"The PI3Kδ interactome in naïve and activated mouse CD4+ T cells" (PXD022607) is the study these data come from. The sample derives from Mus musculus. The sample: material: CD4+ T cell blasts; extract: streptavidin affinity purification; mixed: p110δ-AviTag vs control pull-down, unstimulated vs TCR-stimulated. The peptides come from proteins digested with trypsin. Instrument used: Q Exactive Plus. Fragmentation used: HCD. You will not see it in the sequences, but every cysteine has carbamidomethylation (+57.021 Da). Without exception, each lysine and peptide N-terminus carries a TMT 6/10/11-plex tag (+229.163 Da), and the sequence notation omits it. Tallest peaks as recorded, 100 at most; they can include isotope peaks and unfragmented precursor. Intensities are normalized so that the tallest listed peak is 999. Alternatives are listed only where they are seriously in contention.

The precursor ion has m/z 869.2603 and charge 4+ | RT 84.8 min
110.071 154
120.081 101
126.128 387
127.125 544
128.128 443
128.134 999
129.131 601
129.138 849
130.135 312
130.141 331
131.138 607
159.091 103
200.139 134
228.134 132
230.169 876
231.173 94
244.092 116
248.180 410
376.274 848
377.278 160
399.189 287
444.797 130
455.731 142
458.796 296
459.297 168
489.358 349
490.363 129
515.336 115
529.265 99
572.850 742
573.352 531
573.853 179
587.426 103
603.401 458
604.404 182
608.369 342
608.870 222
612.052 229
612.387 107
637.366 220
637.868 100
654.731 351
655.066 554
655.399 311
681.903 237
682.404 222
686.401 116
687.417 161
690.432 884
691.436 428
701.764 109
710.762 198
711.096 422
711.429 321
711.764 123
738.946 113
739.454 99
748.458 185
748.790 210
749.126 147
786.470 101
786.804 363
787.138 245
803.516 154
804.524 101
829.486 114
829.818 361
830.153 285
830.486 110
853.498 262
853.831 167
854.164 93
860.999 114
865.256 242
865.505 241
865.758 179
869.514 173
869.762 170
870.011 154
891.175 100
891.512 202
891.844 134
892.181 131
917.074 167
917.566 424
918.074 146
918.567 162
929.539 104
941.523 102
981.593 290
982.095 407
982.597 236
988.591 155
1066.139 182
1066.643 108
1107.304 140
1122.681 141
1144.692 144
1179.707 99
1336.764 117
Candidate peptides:
1) KISELDAFLKEPALNEANLSNLK, very strong, 99%
Elemental formula: C146[13C]16H269N33[15N]4O45; Calculated monoisotopic mass: 3473.0316 Da; Precursor error: -5.6 ppm; Intensity explained: 73%; Observed mass: 3473.012 Da
Labelled peaks:
- 120.081: F immonium
- 126.128: reporter ion
- 127.125: reporter ion
- 128.128: reporter ion
- 128.134: reporter ion
- 129.131: reporter ion
- 129.138: reporter ion
- 130.135: reporter ion
- 130.141: reporter ion
- 131.138: reporter ion
- 200.139: internal LN-CO
- 228.134: internal LN
- 230.169: cleaved tag
- 231.173: cleaved tag 13C
- 244.092: internal NE
- 376.274: y1
- 377.278: y1 13C
- 458.796: b4^2
- 459.297: b4^2 13C
- 489.358: y2
- 490.363: y2 13C
- 515.336: b5^2
- 572.850: b6^2
- 573.352: b6^2 13C
- 573.853: b6^2 13C2
- 587.426: b1
- 603.401: y3
- 604.404: y3 13C
- 608.369: b7^2
- 608.870: b7^2 13C
- 654.731: b11^3
- 655.066: b11^3 13C
- 655.399: internal KEPA
- 681.903: b8^2
- 682.404: b8^2 13C
- 690.432: y4
- 691.436: y4 13C
- 710.762: b13^3
- 711.096: b13^3 13C
- 711.429: b13^3 13C2
- 711.764: b13^3 13C3
- 748.458: b14^3
- 748.790: b14^3 13C
- 749.126: b14^3 13C2
- 786.470: b15^3
- 803.516: y5
- 804.524: y5 13C
- 829.486: b16^3
- 891.175: b18^3
- 891.512: b18^3 13C
- 891.844: b18^3 13C2
- 892.181: b18^3 13C3
- 917.074: b10^2
- 917.566: y6
- 918.567: y6 13C
- 981.593: b11^2
- 982.095: b11^2 13C
- 982.597: b11^2 13C2
- 988.591: y7
- 1144.692: b6